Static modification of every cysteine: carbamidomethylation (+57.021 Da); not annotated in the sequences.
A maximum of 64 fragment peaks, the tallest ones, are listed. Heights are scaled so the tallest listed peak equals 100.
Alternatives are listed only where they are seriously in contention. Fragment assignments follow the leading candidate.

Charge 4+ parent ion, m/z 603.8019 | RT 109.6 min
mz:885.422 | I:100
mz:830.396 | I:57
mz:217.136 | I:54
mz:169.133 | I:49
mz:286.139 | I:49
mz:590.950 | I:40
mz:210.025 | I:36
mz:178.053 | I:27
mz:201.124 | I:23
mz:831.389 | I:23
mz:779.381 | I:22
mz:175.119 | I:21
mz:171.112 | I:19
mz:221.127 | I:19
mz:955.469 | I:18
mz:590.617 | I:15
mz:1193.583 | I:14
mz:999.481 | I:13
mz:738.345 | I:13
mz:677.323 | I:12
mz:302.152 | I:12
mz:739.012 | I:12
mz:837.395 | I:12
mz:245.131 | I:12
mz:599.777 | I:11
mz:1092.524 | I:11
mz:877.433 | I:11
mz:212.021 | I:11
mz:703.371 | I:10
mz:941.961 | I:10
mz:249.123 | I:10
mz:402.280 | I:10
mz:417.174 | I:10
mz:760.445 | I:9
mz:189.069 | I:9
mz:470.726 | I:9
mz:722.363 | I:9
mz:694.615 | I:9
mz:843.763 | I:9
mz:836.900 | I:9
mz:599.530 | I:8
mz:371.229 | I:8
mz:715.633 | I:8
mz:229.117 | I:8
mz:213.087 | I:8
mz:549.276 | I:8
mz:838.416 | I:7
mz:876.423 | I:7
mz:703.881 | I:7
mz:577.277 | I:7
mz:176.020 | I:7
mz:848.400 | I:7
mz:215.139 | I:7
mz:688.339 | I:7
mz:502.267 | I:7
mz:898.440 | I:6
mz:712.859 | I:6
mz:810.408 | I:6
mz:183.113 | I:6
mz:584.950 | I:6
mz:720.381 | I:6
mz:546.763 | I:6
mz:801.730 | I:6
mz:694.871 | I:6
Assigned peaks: {"y1": 175.119, "y3": 402.280, "y7": 898.440, "y8": 955.469, "y9": 1092.524, "y9++": 546.763, "y10": 1193.583, "y12++": 722.363, "y14++": 779.381, "y15++": 836.900, "y16++": 885.422, "y16+++": 590.617, "y17++": 941.961, "y18++": 999.481, "b2": 245.131, "b3": 302.152, "y16-H2O++": 876.423, "b16-H2O++": 830.396, "a2": 217.136, "int GL": 171.112, "int MG": 189.069, "int LD-CO": 201.124, "int PD": 213.087, "int LT": 215.139, "int LD": 229.117, "int GLD": 286.139, "y15++ M+1": 837.395}
Candidate sequences: {"IMGLDLPDGGHLTHGYMSDVKR": "99%"}
Elemental formula: C104H166N30O32S2 | Mass error: +2.4 ppm | Bonds covered: 14 of 21 | Measured neutral mass: 2411.178 Da

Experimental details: The study's record names Homo sapiens and Mus musculus. Peptides were produced with trypsin as the protease. Mass spectrometer used: Q Exactive.